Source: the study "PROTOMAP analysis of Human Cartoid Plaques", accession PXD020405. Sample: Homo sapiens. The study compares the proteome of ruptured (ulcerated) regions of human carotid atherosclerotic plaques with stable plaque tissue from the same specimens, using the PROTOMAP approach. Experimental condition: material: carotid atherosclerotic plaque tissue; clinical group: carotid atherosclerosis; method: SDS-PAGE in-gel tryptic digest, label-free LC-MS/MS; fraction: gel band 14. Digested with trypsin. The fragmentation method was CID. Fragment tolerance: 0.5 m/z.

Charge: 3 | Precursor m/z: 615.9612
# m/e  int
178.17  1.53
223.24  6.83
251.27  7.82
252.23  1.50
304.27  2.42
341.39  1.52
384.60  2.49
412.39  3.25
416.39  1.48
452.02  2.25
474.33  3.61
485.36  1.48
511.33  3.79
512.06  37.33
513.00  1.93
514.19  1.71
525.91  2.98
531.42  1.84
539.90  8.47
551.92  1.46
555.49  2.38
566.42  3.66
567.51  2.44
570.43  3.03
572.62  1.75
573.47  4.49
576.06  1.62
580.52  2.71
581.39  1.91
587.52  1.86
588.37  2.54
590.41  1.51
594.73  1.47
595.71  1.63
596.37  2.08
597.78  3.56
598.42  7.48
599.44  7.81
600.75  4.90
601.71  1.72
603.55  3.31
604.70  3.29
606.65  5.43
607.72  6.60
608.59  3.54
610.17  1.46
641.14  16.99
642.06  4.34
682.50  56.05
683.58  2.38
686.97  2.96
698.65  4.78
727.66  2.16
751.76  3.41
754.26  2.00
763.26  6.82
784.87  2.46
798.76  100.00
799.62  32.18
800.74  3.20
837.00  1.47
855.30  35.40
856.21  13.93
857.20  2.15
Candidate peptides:
  HIAEDSDRK[Formyl]YEEVAR, probability 60%
  HIAEDS[Formyl]DRKYEEVAR, probability 25%
The site of the modification is ambiguous.
Precursor neutral mass: 1844.862 Da
Fragment annotation (top candidate):
798.76	y13^2
855.30	y14^2
641.14	y10^2
539.90	y8^2
251.27	b2
223.24	a2
698.65	y11^2
566.42	b5
474.33	y4
686.97	b11^2
304.27	b3-18